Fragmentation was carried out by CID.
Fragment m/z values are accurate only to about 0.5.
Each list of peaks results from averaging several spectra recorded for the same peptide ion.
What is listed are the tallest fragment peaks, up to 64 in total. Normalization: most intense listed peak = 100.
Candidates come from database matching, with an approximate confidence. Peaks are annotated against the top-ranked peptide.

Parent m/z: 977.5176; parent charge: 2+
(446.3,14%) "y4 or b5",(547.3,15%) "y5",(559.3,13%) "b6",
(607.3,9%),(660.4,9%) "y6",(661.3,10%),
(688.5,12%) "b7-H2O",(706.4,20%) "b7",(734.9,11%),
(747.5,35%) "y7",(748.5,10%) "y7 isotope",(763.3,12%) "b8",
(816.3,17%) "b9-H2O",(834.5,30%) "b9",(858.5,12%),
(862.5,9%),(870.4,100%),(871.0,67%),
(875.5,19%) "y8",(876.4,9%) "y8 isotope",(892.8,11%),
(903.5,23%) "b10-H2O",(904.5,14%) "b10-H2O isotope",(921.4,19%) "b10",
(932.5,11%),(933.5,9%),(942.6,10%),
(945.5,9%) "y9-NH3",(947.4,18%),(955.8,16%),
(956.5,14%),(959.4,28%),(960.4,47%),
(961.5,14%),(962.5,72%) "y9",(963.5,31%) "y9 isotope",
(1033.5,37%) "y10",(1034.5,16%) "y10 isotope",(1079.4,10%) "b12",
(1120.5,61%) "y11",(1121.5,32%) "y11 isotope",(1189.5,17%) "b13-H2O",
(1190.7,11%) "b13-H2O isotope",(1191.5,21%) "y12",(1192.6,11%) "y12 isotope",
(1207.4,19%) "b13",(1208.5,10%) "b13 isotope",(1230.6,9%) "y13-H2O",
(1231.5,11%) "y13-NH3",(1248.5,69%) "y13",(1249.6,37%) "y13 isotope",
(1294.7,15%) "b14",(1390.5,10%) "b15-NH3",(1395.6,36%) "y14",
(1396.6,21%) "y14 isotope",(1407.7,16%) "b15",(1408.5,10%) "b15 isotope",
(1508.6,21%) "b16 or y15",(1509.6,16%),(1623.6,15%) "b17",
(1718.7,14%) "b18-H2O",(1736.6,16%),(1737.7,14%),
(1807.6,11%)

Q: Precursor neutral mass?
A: By the relation M = (m/z − 1.00728) × 2, M is 1953.021 Da.

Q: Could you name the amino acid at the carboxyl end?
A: K, that is, lysine.

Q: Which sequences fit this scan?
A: AVGAFLFGASASQSLTDIAK
Estimated confidence: very high, 99%

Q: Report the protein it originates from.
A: Phospholipid phosphatase 1 (Plpp1, O08564), residues 101 to 120.